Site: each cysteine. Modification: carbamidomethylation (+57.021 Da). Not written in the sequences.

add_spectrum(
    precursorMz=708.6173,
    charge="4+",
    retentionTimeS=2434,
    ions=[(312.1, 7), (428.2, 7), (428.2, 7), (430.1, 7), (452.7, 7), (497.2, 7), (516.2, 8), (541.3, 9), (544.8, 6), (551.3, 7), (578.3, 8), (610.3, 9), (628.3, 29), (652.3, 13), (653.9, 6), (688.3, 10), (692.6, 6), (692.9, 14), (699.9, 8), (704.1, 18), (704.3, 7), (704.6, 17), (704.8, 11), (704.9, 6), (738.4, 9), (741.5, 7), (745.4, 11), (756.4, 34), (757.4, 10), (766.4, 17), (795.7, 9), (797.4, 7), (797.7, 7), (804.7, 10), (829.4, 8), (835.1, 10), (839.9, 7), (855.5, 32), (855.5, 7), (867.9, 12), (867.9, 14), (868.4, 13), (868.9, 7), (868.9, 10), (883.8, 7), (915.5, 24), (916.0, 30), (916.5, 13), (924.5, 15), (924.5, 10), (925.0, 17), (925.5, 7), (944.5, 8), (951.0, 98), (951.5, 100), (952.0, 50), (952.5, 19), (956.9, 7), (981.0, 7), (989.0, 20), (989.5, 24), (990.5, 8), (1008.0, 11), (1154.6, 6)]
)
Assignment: EAEIKNGRLAM(+15.99)IGMFGLEVQSHVTGK - medium; or EAEIKNGRLAMIGM(+15.99)FGLEVQSHVTGK - very low
The fragments leave the site open.
Peak labels (top candidate):
756.4 → y(7)+
855.5 → y(8)+
628.3 → y(6)+
989.5 → b(18)++
915.5 → b(17)-H2O++
766.4 → b(14)++
925.0 → b(17)++
867.9 → b(16)++
692.9 → b(19)+++
745.4 → y(14)++
757.4 → y(7)+ 13C
835.1 → y(23)+++
610.3 → y(6)-H2O+
738.4 → y(7)-H2O+
541.3 → y(5)+
312.1 → b(3)-H2O+
428.2 → y(8)++
704.3 → p-H2O++++
1154.6 → y(11)+

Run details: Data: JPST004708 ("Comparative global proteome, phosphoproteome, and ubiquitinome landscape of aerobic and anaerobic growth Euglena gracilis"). Sampled organism(s): Euglena gracilis. Digestion: trypsin. Low-resolution MS/MS; allow 0.5 m/z on fragment masses.